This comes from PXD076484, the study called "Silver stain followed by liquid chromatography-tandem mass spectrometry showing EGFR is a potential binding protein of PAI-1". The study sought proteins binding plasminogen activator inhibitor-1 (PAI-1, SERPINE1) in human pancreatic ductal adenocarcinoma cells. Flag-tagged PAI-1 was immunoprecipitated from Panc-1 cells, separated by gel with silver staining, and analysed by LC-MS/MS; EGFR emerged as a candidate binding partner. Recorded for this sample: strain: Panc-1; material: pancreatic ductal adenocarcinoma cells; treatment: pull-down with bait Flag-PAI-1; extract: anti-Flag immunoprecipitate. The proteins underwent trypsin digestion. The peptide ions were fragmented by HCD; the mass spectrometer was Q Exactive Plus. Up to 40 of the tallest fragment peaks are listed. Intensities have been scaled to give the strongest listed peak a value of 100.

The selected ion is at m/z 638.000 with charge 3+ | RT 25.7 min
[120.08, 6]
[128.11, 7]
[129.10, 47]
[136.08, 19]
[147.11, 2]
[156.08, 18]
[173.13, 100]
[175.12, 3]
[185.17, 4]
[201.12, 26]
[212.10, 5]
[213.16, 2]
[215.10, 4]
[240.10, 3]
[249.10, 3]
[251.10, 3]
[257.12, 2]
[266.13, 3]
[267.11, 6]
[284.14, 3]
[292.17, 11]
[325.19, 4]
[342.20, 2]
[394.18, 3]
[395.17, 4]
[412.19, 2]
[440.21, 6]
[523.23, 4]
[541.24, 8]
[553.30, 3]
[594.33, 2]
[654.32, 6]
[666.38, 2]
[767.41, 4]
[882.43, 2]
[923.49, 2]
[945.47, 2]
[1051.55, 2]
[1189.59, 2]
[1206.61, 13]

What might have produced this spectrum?
SIVDYKPNLDLLEQQH [99%]

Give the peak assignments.
a2 at 173.13 | b2 at 201.12 | Y immonium at 136.08 | y1 at 156.08 | y10 at 1206.61 | internal YK at 292.17 | y4 at 541.24 | internal PNLD at 440.21 | y2-NH3 at 267.11 | y5 at 654.32 | internal PN at 212.10 | y3-NH3 at 395.17 | internal IV-CO at 185.17 | internal VD at 215.10 | y6 at 767.41 | y4-H2O at 523.23 | internal PNL at 325.19 | y2-H2O at 266.13 | y3-H2O at 394.18 | internal PNLDL at 553.30 | y2 at 284.14 | y3 at 412.19 | y7 at 882.43 | y10-NH3 at 1189.59 | internal QQ at 257.12 | internal PNLDLL at 666.38 | internal LDL at 342.20 | internal IV at 213.16

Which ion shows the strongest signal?
m/z 173.13 is a2: the first 2 residues (SI), charge 1+, minus CO.